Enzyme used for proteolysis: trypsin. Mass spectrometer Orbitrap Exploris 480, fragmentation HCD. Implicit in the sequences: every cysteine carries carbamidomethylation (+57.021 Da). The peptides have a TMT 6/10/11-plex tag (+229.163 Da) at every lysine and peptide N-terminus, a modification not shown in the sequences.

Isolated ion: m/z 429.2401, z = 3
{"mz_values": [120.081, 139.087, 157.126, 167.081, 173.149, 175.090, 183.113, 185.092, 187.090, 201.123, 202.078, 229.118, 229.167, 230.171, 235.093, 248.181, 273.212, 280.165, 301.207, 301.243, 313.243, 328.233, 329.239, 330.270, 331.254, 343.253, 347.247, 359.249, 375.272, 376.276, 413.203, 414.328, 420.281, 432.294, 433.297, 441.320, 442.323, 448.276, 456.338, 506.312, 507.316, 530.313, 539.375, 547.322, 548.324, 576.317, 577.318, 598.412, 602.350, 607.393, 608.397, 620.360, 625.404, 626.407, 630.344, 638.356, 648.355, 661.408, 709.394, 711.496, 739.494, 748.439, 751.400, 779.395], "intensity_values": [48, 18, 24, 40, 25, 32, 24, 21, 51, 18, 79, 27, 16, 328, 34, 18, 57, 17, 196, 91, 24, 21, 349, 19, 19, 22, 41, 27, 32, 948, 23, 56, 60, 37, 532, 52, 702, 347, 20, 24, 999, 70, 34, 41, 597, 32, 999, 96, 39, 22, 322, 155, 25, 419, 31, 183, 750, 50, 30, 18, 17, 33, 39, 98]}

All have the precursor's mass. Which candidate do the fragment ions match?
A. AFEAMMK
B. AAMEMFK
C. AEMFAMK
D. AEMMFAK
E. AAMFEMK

Which one? A, AFEAMMK.

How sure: 0.99
Identified fragments:
* 376.276 = y1
* 507.316 = y2
* 638.356 = y3
* 709.394 = y4
* 301.207 = b1
* 448.276 = b2
* 577.318 = b3
* 648.355 = b4
* 779.395 = b5
* 359.249 = y1-NH3
* 630.344 = b4-H2O
* 273.212 = a1
* 420.281 = a2
* 620.360 = a4
* 751.400 = a5
* 120.081 = imm F
* 230.171 = intact tag